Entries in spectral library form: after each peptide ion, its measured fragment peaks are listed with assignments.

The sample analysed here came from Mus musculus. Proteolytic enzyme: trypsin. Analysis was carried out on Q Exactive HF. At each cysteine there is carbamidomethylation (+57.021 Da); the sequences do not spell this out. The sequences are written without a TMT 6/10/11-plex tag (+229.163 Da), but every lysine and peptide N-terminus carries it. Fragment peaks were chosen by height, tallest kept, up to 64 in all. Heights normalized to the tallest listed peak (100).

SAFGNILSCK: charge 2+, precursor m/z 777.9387
120.081	11	immonium F
124.076	2	?
133.043	2	immonium C(cam)
143.086	2	?
150.091	4	?
155.070	2	?
169.097	3	?
169.415	2	?
173.150	3	?
175.119	2	?
175.156	9	?
176.107	8	?
183.117	3	?
186.153	4	?
188.160	12	?
202.123	3	?
209.129	3	?
228.138	11	?
230.170	100	intact tag
235.144	13	?
248.181	11	?
261.160	13	?
268.170	7	?
287.175	7	?
289.207	12	a1
313.191	20	?
317.202	29	b1
319.140	3	FGN internal
353.222	15	?
360.244	11	a2
376.275	27	y1
388.239	21	b2
463.307	2	?
477.793	2	?
507.312	9	a3
529.317	3	?
535.308	11	b3
536.307	14	y2
574.305	2	?
592.329	11	b4
623.338	21	y3
678.377	10	a5
706.372	35	b5
708.889	4	?
736.422	13	y4
791.460	8	a6
819.456	9	b6
849.506	3	y5
932.539	6	b7
1020.569	3	y7
1167.643	2	y8
1397.746	3	?
1400.746	2	?
Estimated probability: 0.99

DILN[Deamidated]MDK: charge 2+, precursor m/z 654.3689
120.081	18	?
136.076	7	?
158.093	5	?
158.136	4	?
159.092	3	?
169.097	2	?
169.134	3	?
173.150	4	?
174.070	3	?
175.119	22	?
175.157	5	?
176.160	9	?
183.150	4	?
186.153	4	?
187.108	4	?
188.160	16	?
201.124	4	?
212.104	2	?
219.148	3	?
229.167	4	?
230.171	100	intact tag
248.181	20	?
255.072	3	?
273.213	12	?
289.133	4	?
313.245	3	?
343.256	2	?
345.197	62	b1
357.120	3	?
358.230	3	?
376.276	55	y1
385.118	2	?
386.261	2	?
419.244	9	?
429.268	2	?
430.287	17	a2
431.247	2	?
433.298	8	?
458.282	26	b2
459.241	7	?
477.326	3	?
489.362	2	?
490.321	3	?
491.305	5	y2
530.317	3	?
543.372	4	a3
544.331	3	?
571.366	15	b3
572.325	6	?
589.377	5	?
622.344	26	y3
643.362	3	?
644.366	3	?
686.393	26	b4
737.372	13	y4
833.396	2	?
850.455	3	y5
887.433	6	?
888.435	10	?
932.462	4	b6
962.487	3	?
963.546	3	y6
1150.606	5	?
1152.625	2	?
Estimated probability: 0.99

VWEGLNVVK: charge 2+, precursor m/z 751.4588
120.081	7	?
136.076	7	?
156.113	3	?
158.093	4	?
159.092	6	immonium W
171.113	2	?
173.150	2	?
175.119	16	?
175.156	4	?
183.149	3	?
185.092	2	?
186.153	2	?
188.160	10	?
201.123	2	?
211.763	4	?
213.087	5	?
226.119	3	?
227.103	3	?
229.167	3	?
230.170	100	intact tag
240.098	4	?
244.129	2	?
248.181	7	?
271.176	5	?
288.203	36	?
297.119	3	?
300.119	2	?
301.207	3	?
301.244	15	a1
315.259	10	?
329.238	18	b1
343.254	10	?
373.151	2	WEG internal
376.276	27	y1
414.291	9	?
433.298	3	?
473.329	3	?
475.345	10	y2
483.256	2	?
485.329	7	?
515.319	5	b2
517.308	3	?
544.329	3	?
568.365	2	?
574.413	3	y3
586.376	8	?
616.366	3	a3
644.361	7	b3
651.377	5	?
668.388	4	?
682.454	2	?
688.455	4	y4
699.460	4	?
701.382	7	b4
786.472	3	a5
813.549	2	?
814.466	4	b5
858.561	4	y6
928.509	8	b6
1027.579	4	b7
1158.652	2	?
1173.683	3	y8
1343.780	4	?
1344.782	7	?
Estimated probability: 0.99